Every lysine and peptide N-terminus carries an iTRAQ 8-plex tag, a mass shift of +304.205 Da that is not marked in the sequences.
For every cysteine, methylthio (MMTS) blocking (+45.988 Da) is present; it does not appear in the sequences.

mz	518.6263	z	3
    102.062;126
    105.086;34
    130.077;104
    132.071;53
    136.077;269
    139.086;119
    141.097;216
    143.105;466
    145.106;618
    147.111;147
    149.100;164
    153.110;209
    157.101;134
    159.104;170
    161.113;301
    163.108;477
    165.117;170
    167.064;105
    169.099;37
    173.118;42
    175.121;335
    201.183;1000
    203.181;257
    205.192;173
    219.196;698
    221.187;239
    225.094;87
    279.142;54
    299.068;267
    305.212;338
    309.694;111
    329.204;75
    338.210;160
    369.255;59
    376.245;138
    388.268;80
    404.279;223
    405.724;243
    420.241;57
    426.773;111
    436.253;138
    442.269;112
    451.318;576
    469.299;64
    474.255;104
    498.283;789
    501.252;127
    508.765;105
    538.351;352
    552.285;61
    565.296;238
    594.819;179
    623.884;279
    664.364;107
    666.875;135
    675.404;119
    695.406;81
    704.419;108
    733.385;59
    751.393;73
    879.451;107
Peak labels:
mz,ion
451.318,y1
538.351,y2
675.404,y3
338.210,y3^2+
436.253,b1
565.296,b2
664.364,b3
751.393,b4
879.451,b5
508.765,b6^2+
552.285,b7^2+
329.204,y3-H2O^2+
733.385,b4-H2O
305.212,intact tag
Match: MEVSQHSK, probability 99%
PTMs: only the fixed ones; Calculated monoisotopic mass: 1552.8493 Da; Precursor mass error: +5.0 ppm; Cleavages seen: 7 of 7; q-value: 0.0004; Order not fixed by the main ion series: none

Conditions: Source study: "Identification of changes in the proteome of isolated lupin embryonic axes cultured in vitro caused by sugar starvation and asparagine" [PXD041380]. Organisms in this study: Lupinus albus and Lupinus mutabilis. The study asks how sugar starvation and asparagine feeding change the proteome of lupin embryonic axes, with a focus on lipid breakdown, peroxisomes and autophagy. Embryonic axes of white lupin and Andean lupin were isolated from imbibed seeds and cultured for 96 h in the dark on Heller medium with or without 60 mM sucrose, each with or without 35 mM asparagine. Proteins were compared by multiplexed iTRAQ labelling in three independent experiments. Conditions of this sample: material: embryonic axes; time: 96 h in vitro culture; medium: Heller medium. Proteins were digested with trypsin. The instrument used was Q Exactive.